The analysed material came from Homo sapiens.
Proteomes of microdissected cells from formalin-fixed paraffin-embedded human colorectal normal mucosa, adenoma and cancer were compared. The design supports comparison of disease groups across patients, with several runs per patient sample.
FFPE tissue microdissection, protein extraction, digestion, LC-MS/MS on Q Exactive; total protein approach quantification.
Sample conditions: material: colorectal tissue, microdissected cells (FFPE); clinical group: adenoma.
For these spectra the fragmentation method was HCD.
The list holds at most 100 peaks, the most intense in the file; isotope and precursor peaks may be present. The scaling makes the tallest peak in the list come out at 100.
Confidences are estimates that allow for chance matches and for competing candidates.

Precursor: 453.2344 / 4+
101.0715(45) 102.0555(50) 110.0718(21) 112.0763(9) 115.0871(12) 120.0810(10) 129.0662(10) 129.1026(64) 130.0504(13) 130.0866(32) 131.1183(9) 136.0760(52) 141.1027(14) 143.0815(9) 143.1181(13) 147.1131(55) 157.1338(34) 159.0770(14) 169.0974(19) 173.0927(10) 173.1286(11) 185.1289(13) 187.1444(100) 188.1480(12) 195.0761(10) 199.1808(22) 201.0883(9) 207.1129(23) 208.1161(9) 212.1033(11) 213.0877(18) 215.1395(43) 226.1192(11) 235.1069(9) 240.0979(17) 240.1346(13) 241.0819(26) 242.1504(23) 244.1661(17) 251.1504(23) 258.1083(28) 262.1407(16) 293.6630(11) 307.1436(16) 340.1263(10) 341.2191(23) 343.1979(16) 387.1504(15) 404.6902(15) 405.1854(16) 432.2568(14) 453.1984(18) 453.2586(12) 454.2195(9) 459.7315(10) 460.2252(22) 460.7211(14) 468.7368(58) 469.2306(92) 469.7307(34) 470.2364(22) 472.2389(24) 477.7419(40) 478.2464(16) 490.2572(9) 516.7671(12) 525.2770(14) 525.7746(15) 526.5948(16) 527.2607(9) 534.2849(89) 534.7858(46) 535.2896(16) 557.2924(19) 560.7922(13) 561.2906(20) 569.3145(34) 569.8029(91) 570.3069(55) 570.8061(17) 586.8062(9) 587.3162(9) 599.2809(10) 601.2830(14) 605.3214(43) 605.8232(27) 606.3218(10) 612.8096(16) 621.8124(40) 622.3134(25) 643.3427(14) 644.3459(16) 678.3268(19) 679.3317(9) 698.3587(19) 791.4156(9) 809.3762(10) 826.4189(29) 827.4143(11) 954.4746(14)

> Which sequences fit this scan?
1) TLQEEAAIQQEHREK (prob. 0.99)

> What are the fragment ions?
147.1131,y1
432.2568,y3
569.3145,y4
698.3587,y5
826.4189,y6
954.4746,y7
477.7419,y7^2+
534.2849,y8^2+
569.8029,y9^2+
605.3214,y10^2+
215.1395,b2
343.1979,b3
472.2389,b4
601.2830,b5
129.1026,y1-H2O
130.0866,y1-NH3
468.7368,y7-H2O^2+
469.2306,y7-NH3^2+
525.2770,y8-H2O^2+
525.7746,y8-NH3^2+
560.7922,y9-H2O^2+
561.2906,y9-NH3^2+
187.1444,a2
115.0871,internal-AA-CO
143.0815,internal-AA
157.1338,internal-AI-CO
173.0927,internal-EA-CO
185.1289,internal-AI
201.0883,internal-EA
240.0979,internal-QE-H2O
242.1504,internal-LQ
258.1083,internal-QE
387.1504,internal-QEE
101.0715,imm Q
102.0555,imm E
110.0718,imm H
188.1480,a2 iso1
469.7307,y7-NH3^2+ iso1
470.2364,y7-NH3^2+ iso2
478.2464,y7^2+ iso1
534.7858,y8^2+ iso1
535.2896,y8^2+ iso2
570.3069,y9^2+ iso1
570.8061,y9^2+ iso2
605.8232,y10^2+ iso1
606.3218,y10^2+ iso2